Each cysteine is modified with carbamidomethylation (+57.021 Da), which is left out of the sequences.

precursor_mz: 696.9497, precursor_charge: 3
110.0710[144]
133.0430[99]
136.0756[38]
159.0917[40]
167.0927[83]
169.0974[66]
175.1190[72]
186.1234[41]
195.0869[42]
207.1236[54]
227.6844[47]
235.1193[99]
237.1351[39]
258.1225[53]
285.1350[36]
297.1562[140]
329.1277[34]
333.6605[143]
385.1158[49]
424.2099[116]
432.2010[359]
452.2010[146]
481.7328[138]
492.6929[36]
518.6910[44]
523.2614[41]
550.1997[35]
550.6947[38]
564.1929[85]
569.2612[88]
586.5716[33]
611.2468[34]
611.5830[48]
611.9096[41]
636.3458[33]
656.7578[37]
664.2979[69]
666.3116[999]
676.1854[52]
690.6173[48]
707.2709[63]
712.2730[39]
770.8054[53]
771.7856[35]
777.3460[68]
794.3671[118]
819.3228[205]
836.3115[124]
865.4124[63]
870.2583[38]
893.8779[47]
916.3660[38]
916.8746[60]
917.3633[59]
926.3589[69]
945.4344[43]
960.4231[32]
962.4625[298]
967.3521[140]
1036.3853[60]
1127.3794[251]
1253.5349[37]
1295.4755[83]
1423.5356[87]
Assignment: AWGHP[Oxidation]CE[Dehydrated]MCPAQPHPCR
Certainty: highly likely, 85%
Competing matches: n/a
Formula: C87H125N29O24S4 | Monoisotopic mass: 2087.8335 Da | Error: -3.0 ppm | Bonds covered: 11 of 16 | Organism: Homo sapiens | Order not fixed by the main ion series: A1-W2, G3-H4, P5-E7, P15-C16
Ion assignments:
110.0710	imm(H)
133.0430	imm(C(cam))
159.0917	imm(W)
167.0927	GH-CO internal
169.0974	PA internal
175.1190	y1
195.0869	GH internal
207.1236	PH-CO internal
235.1193	PH internal
258.1225	b2
285.1350	y4²⁺
297.1562	PAQ internal
329.1277	CPA internal
333.6605	y5²⁺
385.1158	P[Oxidation]CE[Dehydrated] internal
424.2099	a4
432.2010	y3
452.2010	b4
481.7328	y8²⁺
564.1929	b9²⁺
569.2612	y4
611.2468	y15³⁺
611.5830	y15³⁺+i
666.3116	y5
676.1854	P[Oxidation]CE[Dehydrated]MC internal
707.2709	b6-H2O
712.2730	b12²⁺
777.3460	y6-NH3
794.3671	y6
819.3228	y13²⁺
836.3115	b7
865.4124	y7
916.3660	y15²⁺
916.8746	y15²⁺+i
945.4344	y8-NH3
962.4625	y8
967.3521	b8
1127.3794	b9
1253.5349	y10
1295.4755	b11
1423.5356	b12

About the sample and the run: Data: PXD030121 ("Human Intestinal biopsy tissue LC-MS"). The sample comes from Homo sapiens. The sample: material: colon biopsy tissue; clinical group: severe ulcerative colitis; treatment: none (no infliximab history). The proteins had been digested by trypsin. Tandem mass spectra were obtained on Orbitrap Exploris 480 by means of HCD fragmentation.